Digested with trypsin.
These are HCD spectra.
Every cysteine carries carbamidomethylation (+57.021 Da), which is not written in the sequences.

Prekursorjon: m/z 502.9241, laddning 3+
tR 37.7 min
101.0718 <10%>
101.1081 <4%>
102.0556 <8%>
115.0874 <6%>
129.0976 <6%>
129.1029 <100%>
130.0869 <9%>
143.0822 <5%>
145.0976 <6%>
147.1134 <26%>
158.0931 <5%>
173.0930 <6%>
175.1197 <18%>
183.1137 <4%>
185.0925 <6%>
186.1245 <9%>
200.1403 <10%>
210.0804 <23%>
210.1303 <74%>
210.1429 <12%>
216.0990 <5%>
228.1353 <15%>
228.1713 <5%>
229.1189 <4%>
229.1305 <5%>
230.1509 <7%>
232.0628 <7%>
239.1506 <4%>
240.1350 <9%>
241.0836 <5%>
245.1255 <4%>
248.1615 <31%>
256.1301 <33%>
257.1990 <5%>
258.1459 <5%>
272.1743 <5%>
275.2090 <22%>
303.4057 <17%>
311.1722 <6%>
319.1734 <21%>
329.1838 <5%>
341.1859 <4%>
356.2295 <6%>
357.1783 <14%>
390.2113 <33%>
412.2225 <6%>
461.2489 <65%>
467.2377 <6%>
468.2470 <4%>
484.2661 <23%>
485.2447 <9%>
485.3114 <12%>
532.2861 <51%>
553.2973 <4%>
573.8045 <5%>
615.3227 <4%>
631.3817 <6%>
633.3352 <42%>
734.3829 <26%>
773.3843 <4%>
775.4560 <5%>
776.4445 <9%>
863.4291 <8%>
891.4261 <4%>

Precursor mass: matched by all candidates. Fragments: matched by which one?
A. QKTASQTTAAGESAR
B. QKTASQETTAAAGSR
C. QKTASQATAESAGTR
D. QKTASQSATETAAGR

B, namely QKTASQETTAAAGSR.

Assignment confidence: 99%
Explained peaks:
a1	101.0718
Imm-K	101.1081
Imm-E	102.0556
y1-NH3	158.0931
y1	175.1197
int. AGS	216.0990
b2-H2O	239.1506
b2-NH3	240.1350
y2-NH3	245.1255
y3	319.1734
b3-NH3	341.1859
y4	390.2113
b4-NH3	412.2225
y5	461.2489
y6	532.2861
y7-H2O	615.3227
y7	633.3352
y8	734.3829
b7	773.3843
y9	863.4291